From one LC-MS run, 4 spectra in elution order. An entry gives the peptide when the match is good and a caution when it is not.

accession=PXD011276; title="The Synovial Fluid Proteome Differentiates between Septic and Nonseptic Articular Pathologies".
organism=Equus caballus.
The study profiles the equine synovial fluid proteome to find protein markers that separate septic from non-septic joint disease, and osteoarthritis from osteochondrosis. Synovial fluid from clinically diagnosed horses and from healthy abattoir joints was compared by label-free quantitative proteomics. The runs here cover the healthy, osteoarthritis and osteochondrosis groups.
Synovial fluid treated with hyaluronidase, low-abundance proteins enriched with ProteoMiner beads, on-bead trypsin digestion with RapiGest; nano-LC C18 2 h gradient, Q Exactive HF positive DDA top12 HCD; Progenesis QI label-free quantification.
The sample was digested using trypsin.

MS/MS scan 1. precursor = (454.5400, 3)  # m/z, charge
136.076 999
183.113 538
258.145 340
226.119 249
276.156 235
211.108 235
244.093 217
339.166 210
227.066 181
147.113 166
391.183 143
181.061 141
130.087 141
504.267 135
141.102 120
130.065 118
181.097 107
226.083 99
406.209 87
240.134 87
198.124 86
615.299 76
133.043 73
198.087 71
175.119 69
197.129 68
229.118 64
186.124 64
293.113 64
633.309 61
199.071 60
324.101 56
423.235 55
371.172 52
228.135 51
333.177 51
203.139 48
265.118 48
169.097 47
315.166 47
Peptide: [+57.0215]-GKYC[+57.0215]YELDEK (0.65)
Observed mass: 1360.598 Da
Peaks accounted for:
130.087,y1-NH3
133.043,C(cam) immonium
136.076,Y immonium
147.113,y1
226.119,b2-NH3
229.118,int. LD
258.145,y2-H2O
265.118,int. YE-CO
276.156,y2
293.113,int. YE
324.101,int. YC[+57.0215]
391.183,y3
406.209,b3
504.267,y4
615.299,y5-H2O
633.309,y5

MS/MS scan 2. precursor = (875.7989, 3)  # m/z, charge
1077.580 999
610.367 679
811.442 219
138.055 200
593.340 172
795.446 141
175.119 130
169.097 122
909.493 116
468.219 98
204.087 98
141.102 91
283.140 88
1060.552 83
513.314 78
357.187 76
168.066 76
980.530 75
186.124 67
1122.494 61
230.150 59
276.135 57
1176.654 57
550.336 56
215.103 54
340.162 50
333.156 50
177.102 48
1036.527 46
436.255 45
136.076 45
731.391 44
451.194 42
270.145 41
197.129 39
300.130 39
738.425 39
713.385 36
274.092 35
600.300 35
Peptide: [+57.0215]-TKTETITGFQVDAVPANGQPPIQR (0.35)
Observed mass: 2624.375 Da
Peaks accounted for:
141.102,int. PA-CO
169.097,int. PA
175.119,y1
197.129,int. VP
215.103,int. VD
230.150,int. KT
270.145,b2-NH3
276.135,int. FQ
283.140,int. PAN
300.130,int. NGQ
333.156,int. GFQ
340.162,int. PANG
436.255,int. QPPI
468.219,int. PANGQ
513.314,y4
593.340,y5-NH3
600.300,b5-H2O
610.367,y5
713.385,b6-H2O
731.391,b6
738.425,y6
795.446,y7
909.493,y8
980.530,y9
1036.527,b9
1060.552,y10-NH3
1077.580,y10
1176.654,y11

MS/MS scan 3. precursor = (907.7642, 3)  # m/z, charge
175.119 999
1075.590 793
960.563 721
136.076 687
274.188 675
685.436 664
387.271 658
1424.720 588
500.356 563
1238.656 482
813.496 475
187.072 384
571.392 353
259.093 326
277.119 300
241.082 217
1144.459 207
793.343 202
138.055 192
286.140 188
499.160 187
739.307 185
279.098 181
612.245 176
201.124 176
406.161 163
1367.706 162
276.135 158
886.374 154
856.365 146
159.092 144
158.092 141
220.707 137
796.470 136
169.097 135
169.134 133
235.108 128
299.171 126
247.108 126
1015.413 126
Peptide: K[+162.0528]NC[+57.0215]DLFEEVGEYDFQNALIVR (0.90)
Chemical formula: C119H181N29O42S
Cleavages seen: 13 of 20
Taxon: Equus caballus
Observed mass: 2720.271 Da
Peaks accounted for:
136.076,Y immonium
158.092,y1-NH3
175.119,y1
187.072,int. GE
241.082,int. EE-H2O
259.093,int. EE
274.188,y2
276.135,int. FQ
277.119,int. FE
279.098,int. YD
286.140,int. EVG
299.171,int. NAL
387.271,y3
406.161,int. FEE
500.356,y4
571.392,y5
685.436,y6
793.343,b5
796.470,y7-NH3
813.496,y7
960.563,y8
1075.590,y9
1238.656,y10
1367.706,y11
1424.720,y12

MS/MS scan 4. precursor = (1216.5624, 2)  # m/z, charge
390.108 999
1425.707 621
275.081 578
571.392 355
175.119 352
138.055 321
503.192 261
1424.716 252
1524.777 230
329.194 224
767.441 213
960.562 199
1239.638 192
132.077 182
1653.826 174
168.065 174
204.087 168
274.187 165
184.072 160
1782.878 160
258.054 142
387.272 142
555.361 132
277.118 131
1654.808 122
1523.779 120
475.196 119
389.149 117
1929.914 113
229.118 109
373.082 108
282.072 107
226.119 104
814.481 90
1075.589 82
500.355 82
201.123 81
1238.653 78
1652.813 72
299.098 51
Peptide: NC[+57.0215]DLFEEVGEYDFQN[+0.9840]ALIVR (0.40)
Observed mass: 2431.110 Da
Peaks accounted for:
175.119,y1
201.123,int. DL-CO
229.118,int. DL
258.054,b2-NH3
274.187,y2
275.081,b2
277.118,int. FE
373.082,b3-NH3
387.272,y3
389.149,int. C[+57.0215]DL
390.108,b3
475.196,a4
500.355,y4
503.192,b4
571.392,y5
814.481,y7
1239.638,y10
1425.707,y12
1524.777,y13
1653.826,y14
1929.914,y16